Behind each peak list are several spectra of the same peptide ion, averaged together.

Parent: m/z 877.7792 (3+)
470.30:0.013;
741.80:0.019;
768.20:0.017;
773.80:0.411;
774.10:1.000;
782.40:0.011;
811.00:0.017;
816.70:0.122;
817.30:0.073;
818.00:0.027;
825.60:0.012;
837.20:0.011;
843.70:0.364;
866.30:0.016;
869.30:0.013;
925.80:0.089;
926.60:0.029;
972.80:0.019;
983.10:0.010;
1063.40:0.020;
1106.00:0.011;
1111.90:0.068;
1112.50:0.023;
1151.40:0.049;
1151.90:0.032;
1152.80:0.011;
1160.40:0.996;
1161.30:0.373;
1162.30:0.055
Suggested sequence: ALKPPC(cam)DLSMQSVEVTGTTEGVRR 90%
Mods: carbamidomethylation on C6 | Formula: C109H187N33O38S2 | Calculated mass: 2630.3156 Da | Intensity explained: 58% | Cleavages seen: 3 of 23 | Order not shown by the fragments: A1-K3, P5-D7, L8-R24
Fragment matches: 774.10 y21^3, 816.70 y22^3 or y15-18^2, 925.80 y17^2, 1111.90 y20^2, 1160.40 y21^2

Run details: The sample comes from Rattus norvegicus. Acquired with CID fragmentation. MS2 resolution: low (0.5 m/z tolerance).